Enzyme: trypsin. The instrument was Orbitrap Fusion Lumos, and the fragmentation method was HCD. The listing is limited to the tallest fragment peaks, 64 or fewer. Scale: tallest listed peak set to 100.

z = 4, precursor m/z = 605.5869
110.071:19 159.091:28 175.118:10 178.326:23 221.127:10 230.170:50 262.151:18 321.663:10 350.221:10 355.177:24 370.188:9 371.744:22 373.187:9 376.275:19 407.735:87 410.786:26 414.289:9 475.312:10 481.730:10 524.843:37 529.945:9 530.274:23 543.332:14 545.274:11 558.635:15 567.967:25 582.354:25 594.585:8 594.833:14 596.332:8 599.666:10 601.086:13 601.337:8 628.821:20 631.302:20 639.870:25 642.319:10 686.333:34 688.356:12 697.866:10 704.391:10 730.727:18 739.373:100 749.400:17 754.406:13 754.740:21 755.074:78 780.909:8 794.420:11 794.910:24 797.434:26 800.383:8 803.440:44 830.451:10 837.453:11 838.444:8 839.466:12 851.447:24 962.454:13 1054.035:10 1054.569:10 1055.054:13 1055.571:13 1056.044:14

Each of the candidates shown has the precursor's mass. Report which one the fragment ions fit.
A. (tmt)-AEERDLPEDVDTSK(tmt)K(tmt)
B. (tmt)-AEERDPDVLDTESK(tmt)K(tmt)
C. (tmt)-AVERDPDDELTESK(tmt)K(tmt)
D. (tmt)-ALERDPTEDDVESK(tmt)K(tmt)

D - (tmt)-ALERDPTEDDVESK(tmt)K(tmt).

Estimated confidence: 0.99
Interpreted peaks: 230.170 -> cleaved tag | 350.221 -> b4²⁺ | 376.275 -> y1 | 407.735 -> b5²⁺ | 410.786 -> y3²⁺ | 414.289 -> b2 | 475.312 -> y4²⁺ | 524.843 -> y5²⁺ | 543.332 -> b3 | 582.354 -> y6²⁺ | 601.086 -> parent-H2O⁴⁺ | 601.337 -> parent-NH3⁴⁺ | 628.821 -> b9²⁺ | 639.870 -> y7²⁺ | 686.333 -> b10²⁺ | 704.391 -> y8²⁺ | 797.434 -> b5-NH3 | 800.383 -> b12²⁺ | 803.440 -> y10²⁺